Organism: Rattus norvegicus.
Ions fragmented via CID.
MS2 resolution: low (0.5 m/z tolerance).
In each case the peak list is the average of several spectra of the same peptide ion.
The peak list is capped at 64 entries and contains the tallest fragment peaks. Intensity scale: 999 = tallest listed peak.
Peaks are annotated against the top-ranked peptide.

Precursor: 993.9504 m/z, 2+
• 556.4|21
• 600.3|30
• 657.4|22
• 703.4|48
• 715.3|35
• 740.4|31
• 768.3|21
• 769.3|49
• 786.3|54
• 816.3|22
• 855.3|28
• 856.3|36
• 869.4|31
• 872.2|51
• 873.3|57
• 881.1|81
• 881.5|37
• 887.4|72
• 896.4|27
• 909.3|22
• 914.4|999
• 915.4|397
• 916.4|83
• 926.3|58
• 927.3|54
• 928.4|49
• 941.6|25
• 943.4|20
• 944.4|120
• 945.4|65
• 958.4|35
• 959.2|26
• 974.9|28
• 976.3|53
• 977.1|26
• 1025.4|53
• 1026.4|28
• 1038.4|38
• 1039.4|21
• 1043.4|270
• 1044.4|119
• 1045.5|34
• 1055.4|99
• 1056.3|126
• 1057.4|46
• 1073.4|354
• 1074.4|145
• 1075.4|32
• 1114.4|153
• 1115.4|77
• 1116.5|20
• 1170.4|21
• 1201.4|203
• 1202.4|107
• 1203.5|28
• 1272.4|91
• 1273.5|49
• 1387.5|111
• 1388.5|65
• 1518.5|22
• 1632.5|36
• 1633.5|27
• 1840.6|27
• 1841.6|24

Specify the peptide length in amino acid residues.
Number of residues: 17.

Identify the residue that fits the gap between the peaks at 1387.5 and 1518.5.
The match is methionine (M): gap 131.0, residue mass 131.0.

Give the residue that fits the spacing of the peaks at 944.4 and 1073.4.
For a gap of 129.0, the match is glutamate (E), with residue mass 129.0.

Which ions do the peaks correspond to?
914.4 [y7] | 1043.4 [y8 +E] | 1114.4 [y9 +A] | 1201.4 [y10 +S] | 1272.4 [y11 +A] | 1387.5 [y12 +D] | 1518.5 [y13 +M] | 1632.5 [y14 +N] | 881.1 [y15++ +Q] | 600.3 [b5] | 715.3 [b6 +D] | 786.3 [b7 +A] | 873.3 [b8 +S] | 944.4 [b9 +A] | 1073.4 [b10 +E] | 1170.4 [b11 +P] | 1840.6 [b16] | 896.4 [y7-H2O] | 1025.4 [y8-H2O] | 768.3 [b7-H2O] | 769.3 [b7-NH3] | 855.3 [b8-H2O] | 856.3 [b8-NH3] | 926.3 [b9-H2O] | 1055.4 [b10-H2O] | 1056.3 [b10-NH3] | 915.4 [y7 13C] | 945.4 [b9 13C] | 1044.4 [y8 13C] | 1057.4 [b10-NH3 13C] | 1074.4 [b10 13C] | 1115.4 [y9 13C] | 1202.4 [y10 13C] | 1273.5 [y11 13C] | 1388.5 [y12 13C] | 1633.5 [y14 13C] | 1841.6 [b16 13C]

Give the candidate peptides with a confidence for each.
- LIQNMDASAEPC[Carbamidomethyl]TDFFK (prob. 99%)

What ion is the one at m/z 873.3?
The m/z 873.3 peak is b8, meaning the first 8 residues (LIQNMDAS), charge 1+.

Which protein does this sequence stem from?
Neprilysin (Mme, P07861), residues 69 to 85.

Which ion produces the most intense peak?
The ion at m/z 914.4 is y7, corresponding to the last 7 residues (PCTDFFK), charge 1+.